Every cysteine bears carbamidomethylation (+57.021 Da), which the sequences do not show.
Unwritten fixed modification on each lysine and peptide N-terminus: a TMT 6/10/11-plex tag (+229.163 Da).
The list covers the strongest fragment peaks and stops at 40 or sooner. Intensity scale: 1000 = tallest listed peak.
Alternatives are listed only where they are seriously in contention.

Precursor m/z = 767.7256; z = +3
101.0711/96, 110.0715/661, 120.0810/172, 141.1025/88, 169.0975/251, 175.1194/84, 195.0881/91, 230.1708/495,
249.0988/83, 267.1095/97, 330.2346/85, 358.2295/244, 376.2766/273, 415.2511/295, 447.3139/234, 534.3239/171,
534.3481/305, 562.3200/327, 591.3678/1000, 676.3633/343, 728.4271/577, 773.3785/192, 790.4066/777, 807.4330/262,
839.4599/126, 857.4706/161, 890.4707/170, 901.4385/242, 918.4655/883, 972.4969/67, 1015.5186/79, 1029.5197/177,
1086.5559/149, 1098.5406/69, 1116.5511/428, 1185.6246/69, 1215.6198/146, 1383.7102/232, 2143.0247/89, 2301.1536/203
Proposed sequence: QGFNNQPAVSGDEHGSAK
Probability correct: 99%
PTMs: only the fixed ones
Precursor error: -0.1 ppm
Explained intensity: 96%
Bonds covered: 17 of 17
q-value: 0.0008
Protein match: Mediator of RNA polymerase II transcription subunit 12 (MED12, Q93074)
Protein's organism: Homo sapiens
Observed mass: 2300.155 Da
Fragment annotation:
- y1, 376.2766
- y2, 447.3139
- y3, 534.3481
- y4, 591.3678
- y5, 728.4271
- y6, 857.4706
- y7, 972.4969
- y8, 1029.5197
- y9, 1116.5511
- y10, 1215.6198
- y12, 1383.7102
- b1, 358.2295
- b2, 415.2511
- b3, 562.3200
- b4, 676.3633
- b5, 790.4066
- b6, 918.4655
- b7, 1015.5186
- b8, 1086.5559
- b9, 1185.6246
- y6-H2O, 839.4599
- y9-H2O, 1098.5406
- b5-NH3, 773.3785
- b6-NH3, 901.4385
- a1, 330.2346
- a3, 534.3239
- a6, 890.4707
- precursor, 2301.1536
- int(PA-CO), 141.1025
- int(PA), 169.0975
- int(HG), 195.0881
- int(EH-H2O), 249.0988
- int(EH), 267.1095
- immonium Q, 101.0711
- immonium H, 110.0715
- immonium F, 120.0810
- intact tag, 230.1708

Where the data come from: Species: Homo sapiens. Recorded for this sample: strain: iPSC line with NKX2-1 GFP and SFTPC tdTomato reporters; material: iPSC-derived alveolar epithelial type 2 cells; genotype: doxycycline-inducible KRAS G12D in AAVS1; extract: whole proteome; tmt mix: doxycycline vs vehicle. Proteins were proteolysed with trypsin. Analysis was carried out on Q Exactive HF-X. Where isotope peaks gave a fragment's charge, it was converted to its singly charged m/z.